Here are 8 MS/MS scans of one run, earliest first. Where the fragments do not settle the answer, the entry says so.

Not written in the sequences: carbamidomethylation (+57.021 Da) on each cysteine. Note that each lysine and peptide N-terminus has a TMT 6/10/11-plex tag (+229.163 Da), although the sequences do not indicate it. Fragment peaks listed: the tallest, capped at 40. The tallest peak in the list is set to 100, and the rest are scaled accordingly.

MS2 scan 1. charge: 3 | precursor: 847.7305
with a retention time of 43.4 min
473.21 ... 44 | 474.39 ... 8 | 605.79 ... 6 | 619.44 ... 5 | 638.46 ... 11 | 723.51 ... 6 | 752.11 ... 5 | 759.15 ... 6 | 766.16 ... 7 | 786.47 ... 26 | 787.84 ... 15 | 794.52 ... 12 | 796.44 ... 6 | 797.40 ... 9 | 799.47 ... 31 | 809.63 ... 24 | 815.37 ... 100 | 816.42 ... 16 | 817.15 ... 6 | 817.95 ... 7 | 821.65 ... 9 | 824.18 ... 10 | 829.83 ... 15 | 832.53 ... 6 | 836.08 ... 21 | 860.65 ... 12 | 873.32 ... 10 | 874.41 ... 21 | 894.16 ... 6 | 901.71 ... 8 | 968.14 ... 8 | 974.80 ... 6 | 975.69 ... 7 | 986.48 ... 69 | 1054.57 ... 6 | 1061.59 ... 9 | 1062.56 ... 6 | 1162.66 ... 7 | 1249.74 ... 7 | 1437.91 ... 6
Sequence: SSS[Phospho]PGAGGGHSTSTSTSPATTLQR
Assignment confidence: 0.60
Close rivals: S[Phospho]SSPGAGGGHSTSTSTSPATTLQR (prob. 0.15); SS[Phospho]SPGAGGGHSTSTSTSPATTLQR (prob. 0.10)
Same sequence; the site is what is uncertain.
Annotated peaks for the first candidate: y7 786.47, y10 1061.59, y11 1162.66, y12 1249.74, y14 1437.91, y15(2+) 787.84, y21(2+) 986.48, b6 796.44, y17-18(2+) 836.08, b3-98 473.21, b17-98(2+) 829.83, b21-18(2+) 1054.57, y18(2+) or y8 873.32, precursor-98(3+) 815.37, b3-98+i 474.39, y10+i 1062.56

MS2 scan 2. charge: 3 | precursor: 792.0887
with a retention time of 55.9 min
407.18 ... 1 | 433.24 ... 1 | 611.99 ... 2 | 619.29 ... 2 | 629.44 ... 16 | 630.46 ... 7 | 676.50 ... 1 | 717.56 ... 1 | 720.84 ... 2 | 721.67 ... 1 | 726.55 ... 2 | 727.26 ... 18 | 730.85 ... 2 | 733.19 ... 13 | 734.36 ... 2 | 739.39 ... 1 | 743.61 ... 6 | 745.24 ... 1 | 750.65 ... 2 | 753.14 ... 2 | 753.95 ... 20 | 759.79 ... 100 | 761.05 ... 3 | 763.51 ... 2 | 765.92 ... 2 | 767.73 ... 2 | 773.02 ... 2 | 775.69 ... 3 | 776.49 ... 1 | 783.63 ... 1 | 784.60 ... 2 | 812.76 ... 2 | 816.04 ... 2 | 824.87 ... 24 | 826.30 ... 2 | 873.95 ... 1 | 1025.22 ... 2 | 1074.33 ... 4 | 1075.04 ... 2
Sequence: KRS[Phospho]PTENVNT[Phospho]PVGK
Assignment confidence: 0.85
Close rivals: KRSPT[Phospho]ENVNT[Phospho]PVGK (prob. 0.10)
Same sequence; the site is what is uncertain.
Annotated peaks for the first candidate: y4 629.44, y11(2+) 733.19, b2 743.61, b6(2+) 619.29, y6-98 826.30, b10-98(2+) 824.87, precursor-98(3+) 759.79, y4+i 630.46

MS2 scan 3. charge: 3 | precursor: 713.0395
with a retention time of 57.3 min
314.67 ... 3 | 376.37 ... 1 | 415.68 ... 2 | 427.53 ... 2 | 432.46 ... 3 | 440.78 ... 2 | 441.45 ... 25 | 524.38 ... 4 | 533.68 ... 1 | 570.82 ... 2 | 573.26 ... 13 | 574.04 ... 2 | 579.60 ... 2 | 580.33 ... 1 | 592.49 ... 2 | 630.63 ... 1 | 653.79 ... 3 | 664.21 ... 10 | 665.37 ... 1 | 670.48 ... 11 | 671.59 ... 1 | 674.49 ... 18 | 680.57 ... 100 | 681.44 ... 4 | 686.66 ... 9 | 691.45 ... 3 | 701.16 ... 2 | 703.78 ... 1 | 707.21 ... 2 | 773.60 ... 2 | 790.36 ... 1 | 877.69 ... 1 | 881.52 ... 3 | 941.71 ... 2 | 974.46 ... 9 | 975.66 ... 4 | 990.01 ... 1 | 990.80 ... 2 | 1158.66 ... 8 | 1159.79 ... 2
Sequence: AGGGRPSS[Phospho]PSPSVVSEK
Assignment confidence: 0.85
Close rivals: AGGGRPS[Phospho]SPSPSVVSEK (prob. 0.10)
Same sequence; the site is what is uncertain.
Annotated peaks for the first candidate: y4 691.45, y7 974.46, y9 1158.66, b5(2+) 314.67, b8-98(2+) 441.45, b10-18(2+) 573.26, b12(2+) or y4-17 674.49, precursor-98(3+) 680.57, y7+i 975.66, y9+i 1159.79

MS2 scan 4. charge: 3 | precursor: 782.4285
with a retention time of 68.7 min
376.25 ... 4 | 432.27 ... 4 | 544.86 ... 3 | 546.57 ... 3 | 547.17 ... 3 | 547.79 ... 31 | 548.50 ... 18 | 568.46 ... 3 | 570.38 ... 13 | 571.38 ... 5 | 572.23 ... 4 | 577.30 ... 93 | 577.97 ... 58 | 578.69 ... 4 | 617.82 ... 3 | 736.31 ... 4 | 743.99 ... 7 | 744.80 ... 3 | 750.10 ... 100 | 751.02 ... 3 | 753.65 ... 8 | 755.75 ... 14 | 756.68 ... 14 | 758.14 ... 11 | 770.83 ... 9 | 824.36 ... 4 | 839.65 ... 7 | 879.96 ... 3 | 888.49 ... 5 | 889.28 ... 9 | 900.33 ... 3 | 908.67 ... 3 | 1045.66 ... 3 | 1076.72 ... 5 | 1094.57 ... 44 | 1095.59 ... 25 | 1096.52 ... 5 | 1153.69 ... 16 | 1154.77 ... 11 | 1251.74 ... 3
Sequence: TTPS[Phospho]PKTPPGSGEPPK
Assignment confidence: 0.70
Close rivals: TTPSPKT[Phospho]PPGSGEPPK (prob. 0.25)
Same sequence; the site is what is uncertain.
Annotated peaks for the first candidate: y1 376.25, y3 570.38, y9 1094.57, y9(2+) 547.79, b2 432.27, b7 1251.74, y14-98(2+) 908.67, b7-98 1153.69, b7-98(2+) 577.30, b13-98(2+) 839.65, precursor-98(3+) 750.10, y3+i 571.38, y9+i 1095.59, b7-98+i 1154.77

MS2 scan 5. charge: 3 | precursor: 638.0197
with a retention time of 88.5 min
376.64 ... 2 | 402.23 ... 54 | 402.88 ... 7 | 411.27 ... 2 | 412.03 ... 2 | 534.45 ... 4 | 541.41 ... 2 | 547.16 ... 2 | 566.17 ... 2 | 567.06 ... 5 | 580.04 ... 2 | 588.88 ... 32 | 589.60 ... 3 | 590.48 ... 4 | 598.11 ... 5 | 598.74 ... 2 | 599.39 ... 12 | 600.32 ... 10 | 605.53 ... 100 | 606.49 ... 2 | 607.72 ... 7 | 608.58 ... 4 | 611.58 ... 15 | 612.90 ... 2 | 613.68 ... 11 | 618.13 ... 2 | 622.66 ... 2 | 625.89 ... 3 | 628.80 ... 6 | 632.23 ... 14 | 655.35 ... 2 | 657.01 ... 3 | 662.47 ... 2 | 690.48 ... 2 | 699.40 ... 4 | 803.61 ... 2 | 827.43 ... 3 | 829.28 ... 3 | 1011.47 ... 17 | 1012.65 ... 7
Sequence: KFS[Phospho]PSQVPVQTR
Assignment confidence: 0.85
Annotated peaks: y6 699.40, y7 827.43, y9 1011.47, b3-98 803.61, b3-98(2+) 402.23, precursor-98(3+) 605.53, precursor-18(3+) 632.23, y9+i 1012.65

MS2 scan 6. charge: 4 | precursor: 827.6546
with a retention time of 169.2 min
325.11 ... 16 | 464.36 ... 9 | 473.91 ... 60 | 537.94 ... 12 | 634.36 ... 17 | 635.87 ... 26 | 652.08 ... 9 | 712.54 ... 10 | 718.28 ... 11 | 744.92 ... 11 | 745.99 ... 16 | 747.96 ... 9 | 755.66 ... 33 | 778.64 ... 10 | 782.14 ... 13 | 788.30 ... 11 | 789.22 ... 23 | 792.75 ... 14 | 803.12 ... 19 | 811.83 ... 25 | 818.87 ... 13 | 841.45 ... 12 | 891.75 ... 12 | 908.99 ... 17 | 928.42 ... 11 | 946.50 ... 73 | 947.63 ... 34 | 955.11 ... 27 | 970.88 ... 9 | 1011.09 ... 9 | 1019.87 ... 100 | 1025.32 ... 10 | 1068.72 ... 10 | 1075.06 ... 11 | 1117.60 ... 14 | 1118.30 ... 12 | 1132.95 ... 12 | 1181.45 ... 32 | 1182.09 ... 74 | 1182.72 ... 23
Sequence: AS[Phospho]SLNFLNKS[Phospho]VEEPVQPGGTGLSDSR
Assignment confidence: 0.40
Close rivals: ASS[Phospho]LNFLNKS[Phospho]VEEPVQPGGTGLSDSR (prob. 0.40); AS[Phospho]S[Phospho]LNFLNKSVEEPVQPGGTGLSDSR (prob. 0.10)
Same sequence; the site is what is uncertain.
Annotated peaks for the first candidate: y4 464.36, y6 634.36, y10 946.50, y10(2+) 473.91, y11(2+) 537.94, y13(2+) 635.87, b12(2+) 955.11, b13(2+) 1019.87, b15(2+) 1117.60, y10-18 928.42, b16-98(2+) 1132.95, y18(3+) or y7-17 718.28, b13-98(2+) or y25-98(3+) 970.88, b17-98(2+) or b16(2+) 1181.45, y10+i 947.63

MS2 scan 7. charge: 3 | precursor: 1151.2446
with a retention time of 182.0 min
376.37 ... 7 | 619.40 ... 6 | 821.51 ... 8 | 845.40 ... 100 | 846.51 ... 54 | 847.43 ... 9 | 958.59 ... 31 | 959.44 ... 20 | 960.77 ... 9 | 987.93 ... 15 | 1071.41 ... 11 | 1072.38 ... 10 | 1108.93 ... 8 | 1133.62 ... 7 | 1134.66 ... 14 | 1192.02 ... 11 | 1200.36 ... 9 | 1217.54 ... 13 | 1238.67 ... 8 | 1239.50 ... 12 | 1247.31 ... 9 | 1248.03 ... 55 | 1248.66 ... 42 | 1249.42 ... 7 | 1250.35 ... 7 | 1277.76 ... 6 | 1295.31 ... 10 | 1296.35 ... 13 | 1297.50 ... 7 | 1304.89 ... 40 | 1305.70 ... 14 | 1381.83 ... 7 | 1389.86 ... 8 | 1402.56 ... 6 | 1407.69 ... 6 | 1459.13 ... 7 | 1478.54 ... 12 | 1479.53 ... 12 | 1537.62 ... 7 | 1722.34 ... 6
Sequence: S[Phospho]PQAQDTLGSLAGGQTGCTIQLLPEQDK
Assignment confidence: 0.65
Close rivals: SPQAQDT[Phospho]LGSLAGGQTGCTIQLLPEQDK (prob. 0.10); SPQAQDTLGS[Phospho]LAGGQTGCTIQLLPEQDK (prob. 0.10)
Same sequence; the site is what is uncertain.
Annotated peaks for the first candidate: y1 376.37, y3 619.40, y5 845.40, y6 958.59, y7 1071.41, y16(2+) 987.93, y26(2+) 1479.53, b5 821.51, b11 1407.69, b12 1478.54, b22(2+) 1248.03, b22-18(2+) 1238.67, b23-18(2+) 1295.31, y5+i 846.51, y6+i 959.44

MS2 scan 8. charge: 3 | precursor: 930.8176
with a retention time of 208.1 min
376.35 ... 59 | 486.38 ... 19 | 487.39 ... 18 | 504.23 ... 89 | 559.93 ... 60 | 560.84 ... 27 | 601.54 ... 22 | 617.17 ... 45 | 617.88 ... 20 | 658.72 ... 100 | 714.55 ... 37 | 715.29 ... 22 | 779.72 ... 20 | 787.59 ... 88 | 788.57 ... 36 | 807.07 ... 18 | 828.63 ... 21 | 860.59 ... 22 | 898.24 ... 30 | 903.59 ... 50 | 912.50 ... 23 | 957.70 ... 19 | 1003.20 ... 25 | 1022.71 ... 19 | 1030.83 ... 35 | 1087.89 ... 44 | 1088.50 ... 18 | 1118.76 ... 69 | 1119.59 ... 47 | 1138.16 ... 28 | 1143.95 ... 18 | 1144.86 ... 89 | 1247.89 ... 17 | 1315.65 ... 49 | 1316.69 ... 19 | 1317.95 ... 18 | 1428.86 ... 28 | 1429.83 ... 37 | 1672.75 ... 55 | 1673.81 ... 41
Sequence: SLSQS[Phospho]FENLLDEPAYGLIQK
Assignment confidence: 0.45
Close rivals: SLS[Phospho]QSFENLLDEPAYGLIQK (prob. 0.40); S[Phospho]LSQSFENLLDEPAYGLIQK (prob. 0.15)
Same sequence; the site is what is uncertain.
Annotated peaks for the first candidate: y1 376.35, y2 504.23, y5 787.59, y8 1118.76, y8(2+) 559.93, y9 1247.89, b7 1088.50, b9 1315.65, b10 1428.86, b10(2+) 715.29, b12 1672.75, b16(2+) 1030.83, b17(2+) 1087.89, b18(2+) 1143.95, y2-18 486.38, precursor-98(3+) 898.24, y5+i 788.57, y8+i 1119.59, b9+i 1316.69, b12+i 1673.81

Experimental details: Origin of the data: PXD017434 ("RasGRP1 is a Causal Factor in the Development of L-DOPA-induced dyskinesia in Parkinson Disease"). Origin (species): Mus musculus. For digestion, trypsin was used. Spectra were recorded on Orbitrap Fusion using CID fragmentation. The fragment scans are low resolution (about ±0.5 m/z).